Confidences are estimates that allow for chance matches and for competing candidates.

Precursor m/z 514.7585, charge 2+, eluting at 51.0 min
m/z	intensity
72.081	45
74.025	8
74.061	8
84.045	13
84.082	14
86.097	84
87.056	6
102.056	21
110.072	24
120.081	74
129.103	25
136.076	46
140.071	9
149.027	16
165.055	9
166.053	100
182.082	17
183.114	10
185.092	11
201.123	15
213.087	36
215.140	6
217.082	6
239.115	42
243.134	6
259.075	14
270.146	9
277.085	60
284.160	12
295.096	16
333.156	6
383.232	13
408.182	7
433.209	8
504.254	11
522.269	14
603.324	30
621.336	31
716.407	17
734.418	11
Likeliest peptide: HTPSVVLEM[Oxidation]
Estimated confidence: confident
PTMs: oxidation on M9
Chemical formula: C44H73N11O15S
Monoisotopic mass: 1027.5008 Da
Matched intensity: 64%
Bonds covered: 5 of 8
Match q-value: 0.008
Protein match: von Willebrand factor A domain-containing protein 5A (VWA5A, O00534)
Stretches of unproven order: H1-T2, P3-V5
Ion assignments:
ion	m/z
y1	166.053
y2	295.096
y3	408.182
b2	239.115
b5	522.269
b6	621.336
b7	734.418
y2-H2O	277.085
b5-H2O	504.254
b6-H2O	603.324
b7-H2O	716.407
int PS	185.092
int LE-CO	215.140
int LE	243.134
int PSV	284.160
int PSVV	383.232
imm V	72.081
imm T	74.061
imm E-H2O	84.045
imm L/I	86.097
imm E	102.056
imm H	110.072

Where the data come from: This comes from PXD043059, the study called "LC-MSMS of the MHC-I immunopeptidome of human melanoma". The specimen is from Homo sapiens. Sample conditions: extract: MHC class I immunoprecipitated peptides. Enzyme field: none; sample not digested. The instrument in this experiment was orbitrap.